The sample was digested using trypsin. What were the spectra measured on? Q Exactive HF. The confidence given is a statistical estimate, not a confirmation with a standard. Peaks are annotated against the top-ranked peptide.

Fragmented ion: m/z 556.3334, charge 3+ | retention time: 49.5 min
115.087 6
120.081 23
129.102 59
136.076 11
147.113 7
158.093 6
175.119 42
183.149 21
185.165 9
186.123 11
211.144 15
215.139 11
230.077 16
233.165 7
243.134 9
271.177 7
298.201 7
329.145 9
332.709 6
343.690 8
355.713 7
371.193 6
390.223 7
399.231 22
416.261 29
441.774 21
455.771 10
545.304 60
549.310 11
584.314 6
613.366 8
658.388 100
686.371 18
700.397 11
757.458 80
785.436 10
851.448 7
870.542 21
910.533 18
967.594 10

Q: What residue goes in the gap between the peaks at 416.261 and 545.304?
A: The spacing of 129.043 matches glutamate (E), whose residue mass is 129.043.

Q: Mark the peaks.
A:
175.119: y1+ +R
416.261: y3+ +QL
545.304: y4+ +E
658.388: y5+ +L
757.458: y6+ +V
870.542: y7+ +L
967.594: y8+ +P
613.366: b6+
700.397: b7+ +S
399.231: b8++ +P
910.533: b9+ +L
455.771: b9++
158.093: y1-NH3+
271.177: y2-NH3+
120.081: b3-H2O++
390.223: b8-H2O++
183.149: int PL-CO
186.123: int GK
211.144: int PL
215.139: int LE-CO
243.134: int LE
371.193: int LEQ

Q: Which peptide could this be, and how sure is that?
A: KAGKIDSPLVLEQLR
Est. probability: 99%

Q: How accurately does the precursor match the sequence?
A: The theoretical m/z is 556.3332, which gives an error of +0.4 ppm.